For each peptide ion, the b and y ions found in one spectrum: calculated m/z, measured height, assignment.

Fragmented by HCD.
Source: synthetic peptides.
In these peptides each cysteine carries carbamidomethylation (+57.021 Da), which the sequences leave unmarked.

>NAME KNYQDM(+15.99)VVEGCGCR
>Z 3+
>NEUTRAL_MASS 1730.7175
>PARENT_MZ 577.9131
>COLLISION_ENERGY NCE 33
> 136.074[4] = immonium Y
> 175.119[14] = y(1)
> 243.145[2] = b(2)
> 267.637[1] = b(4)++
> 276.604[5] = y(4)++
> 325.151[8] = b(5)++
> 335.150[4] = y(2)
> 392.171[20] = y(3)
> 398.668[20] = b(6)++
> 406.208[4] = b(3)
> 419.171[2] = y(7)++
> 448.203[1] = b(7)++
> 534.267[5] = b(4)
> 552.202[10] = y(4)
> 609.223[70] = y(5)
> 649.294[31] = b(5)
> 738.266[100] = y(6)
> 779.310[5] = b(13)++
> 796.329[31] = b(6)
> 837.334[33] = y(7)
> 895.398[27] = b(7)
> 936.403[5] = y(8)
> 994.466[3] = b(8)
//

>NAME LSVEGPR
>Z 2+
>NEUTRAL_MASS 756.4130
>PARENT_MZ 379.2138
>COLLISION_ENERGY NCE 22
> 201.123[42] = b(2)
> 272.172[3] = y(2)
> 279.156[24] = y(5)++
> 300.192[2] = b(3)
> 322.672[3] = y(6)++
> 329.193[38] = y(3)
> 429.234[4] = b(4)
> 458.236[61] = y(4)
> 557.304[100] = y(5)
> 644.336[99] = y(6)
//

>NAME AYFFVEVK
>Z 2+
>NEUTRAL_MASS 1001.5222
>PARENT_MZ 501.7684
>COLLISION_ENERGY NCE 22
> 147.113[2] = y(1)
> 235.108[43] = b(2)
> 246.181[5] = y(2)
> 375.224[3] = y(3)
> 382.176[8] = b(3)
> 384.718[16] = y(6)++
> 466.250[6] = y(7)++
> 474.292[9] = y(4)
> 529.245[1] = b(4)
> 621.361[29] = y(5)
> 768.429[100] = y(6)
> 931.492[3] = y(7)
//

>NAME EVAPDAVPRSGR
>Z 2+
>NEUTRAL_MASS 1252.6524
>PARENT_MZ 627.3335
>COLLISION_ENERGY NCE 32
> 175.119[10] = y(1)
> 229.118[24] = b(2)
> 232.140[2] = y(2)
> 300.155[4] = b(3)
> 319.172[5] = y(3)
> 336.201[2] = y(6)++
> 371.720[100] = y(7)++
> 429.233[2] = y(8)++
> 477.759[80] = y(9)++
> 512.235[2] = b(5)
> 513.278[55] = y(10)++
> 562.812[31] = y(11)++
> 572.326[16] = y(5)
> 583.272[3] = b(6)
> 671.395[3] = y(6)
> 682.341[3] = b(7)
> 742.432[8] = y(7)
> 857.459[3] = y(8)
> 935.495[1] = b(9)
> 954.512[27] = y(9)
> 1025.549[7] = y(10)
> 1079.548[5] = b(11)
//

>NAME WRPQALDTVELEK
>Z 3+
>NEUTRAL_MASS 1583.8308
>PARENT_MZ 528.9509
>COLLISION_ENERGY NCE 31
> 147.113[10] = y(1)
> 276.155[11] = y(2)
> 284.653[9] = b(4)++
> 309.179[2] = y(5)++
> 320.172[44] = b(5)++
> 343.188[18] = b(2)
> 359.703[3] = y(6)++
> 376.714[13] = b(6)++
> 389.239[22] = y(3)
> 434.227[5] = b(7)++
> 484.751[6] = b(8)++
> 518.282[35] = y(4)
> 568.299[27] = b(4)
> 617.350[27] = y(5)
> 621.832[4] = y(11)++
> 639.336[100] = b(5)
> 699.883[10] = y(12)++
> 718.398[33] = y(6)
> 752.420[11] = b(6)
> 833.425[68] = y(7)
> 867.447[11] = b(7)
> 946.509[8] = y(8)
> 968.495[4] = b(8)
> 1017.546[4] = y(9)
//

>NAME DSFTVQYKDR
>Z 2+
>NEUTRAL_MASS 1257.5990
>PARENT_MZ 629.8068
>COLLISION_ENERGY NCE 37
> 175.119[63] = y(1)
> 203.066[21] = b(2)
> 290.146[17] = y(2)
> 350.135[10] = b(3)
> 355.185[5] = y(5)++
> 404.719[13] = y(6)++
> 418.241[21] = y(3)
> 451.182[18] = b(4)
> 455.243[11] = y(7)++
> 528.777[9] = y(8)++
> 550.251[2] = b(5)
> 581.304[61] = y(4)
> 709.363[100] = y(5)
> 808.431[80] = y(6)
> 909.479[79] = y(7)
> 1056.547[16] = y(8)
//

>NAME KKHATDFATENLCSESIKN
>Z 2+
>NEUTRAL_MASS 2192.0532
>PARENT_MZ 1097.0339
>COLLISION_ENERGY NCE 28
> 257.197[18] = b(2)
> 261.156[59] = y(2)
> 394.256[18] = b(3)
> 461.272[24] = y(4)
> 465.293[24] = b(4)
> 677.346[22] = y(6)
> 681.368[47] = b(6)
> 828.436[18] = b(7)
> 837.377[27] = y(7)
> 866.902[20] = b(15)++
> 899.473[22] = b(8)
> 910.418[53] = b(16)++
> 966.960[92] = b(17)++
> 968.939[100] = y(17)++
> 1000.521[16] = b(9)
> 1031.007[96] = b(18)++
> 1032.986[49] = y(18)++
> 1064.504[29] = y(9)
> 1129.564[20] = b(10)
> 1356.691[12] = b(12)
//

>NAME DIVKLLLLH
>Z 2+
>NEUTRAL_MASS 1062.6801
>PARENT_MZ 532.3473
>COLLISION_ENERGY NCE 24
> 156.077[100] = y(1)
> 229.118[32] = b(2)
> 269.161[27] = y(2)
> 328.187[10] = b(3)
> 368.758[10] = y(6)++
> 382.245[11] = y(3)
> 418.292[40] = y(7)++
> 456.282[4] = b(4)
> 474.834[11] = y(8)++
> 495.329[18] = y(4)
> 569.366[14] = b(5)
> 608.413[32] = y(5)
> 682.450[13] = b(6)
> 736.508[34] = y(6)
> 795.534[28] = b(7)
> 835.576[33] = y(7)
> 908.618[51] = b(8)
//

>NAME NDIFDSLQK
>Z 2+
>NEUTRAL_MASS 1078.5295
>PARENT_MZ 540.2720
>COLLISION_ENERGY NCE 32
> 147.113[9] = y(1)
> 230.077[84] = b(2)
> 275.171[15] = y(2)
> 343.161[32] = b(3)
> 369.195[2] = y(6)++
> 388.255[6] = y(3)
> 475.287[26] = y(4)
> 590.314[34] = y(5)
> 737.383[100] = y(6)
> 850.467[33] = y(7)
> 965.494[6] = y(8)
//

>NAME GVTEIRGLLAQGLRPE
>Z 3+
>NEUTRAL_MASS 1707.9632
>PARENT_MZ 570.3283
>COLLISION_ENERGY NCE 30
> 157.097[13] = b(2)
> 245.113[10] = y(2)
> 258.145[4] = b(3)
> 350.193[4] = y(6)++
> 385.711[2] = y(7)++
> 401.214[6] = y(3)
> 413.743[3] = b(8)++
> 498.795[3] = y(9)++
> 514.298[8] = y(4)
> 571.320[75] = y(5)
> 605.357[5] = y(11)++
> 654.885[4] = b(13)++
> 656.373[2] = b(6)
> 661.899[22] = y(12)++
> 699.378[31] = y(6)
> 713.394[3] = b(7)
> 726.420[19] = y(13)++
> 732.936[6] = b(14)++
> 770.416[20] = y(7)
> 776.944[100] = y(14)++
> 826.478[16] = b(8)
> 883.500[6] = y(8)
> 939.562[13] = b(9)
> 1010.599[10] = b(10)
> 1053.605[2] = y(10)
//

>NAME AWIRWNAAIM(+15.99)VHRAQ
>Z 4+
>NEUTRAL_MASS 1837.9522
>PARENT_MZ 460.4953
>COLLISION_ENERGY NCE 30
> 147.076[25] = y(1)
> 218.114[5] = y(2)
> 256.140[15] = y(4)++
> 258.124[35] = b(2)
> 305.675[4] = y(5)++
> 374.215[20] = y(3)
> 379.192[22] = y(6)++
> 414.219[5] = b(6)++
> 435.734[13] = y(7)++
> 449.738[3] = b(7)++
> 471.253[9] = y(8)++
> 485.256[4] = b(8)++
> 490.258[8] = y(12)+++
> 506.771[5] = y(9)++
> 511.274[54] = y(4)
> 527.309[3] = b(4)
> 527.953[100] = y(13)+++
> 589.979[21] = y(14)+++
> 610.342[48] = y(5)
> 713.388[18] = b(5)
> 757.377[32] = y(6)
> 827.431[5] = b(6)
> 870.461[8] = y(7)
> 898.468[12] = b(7)
//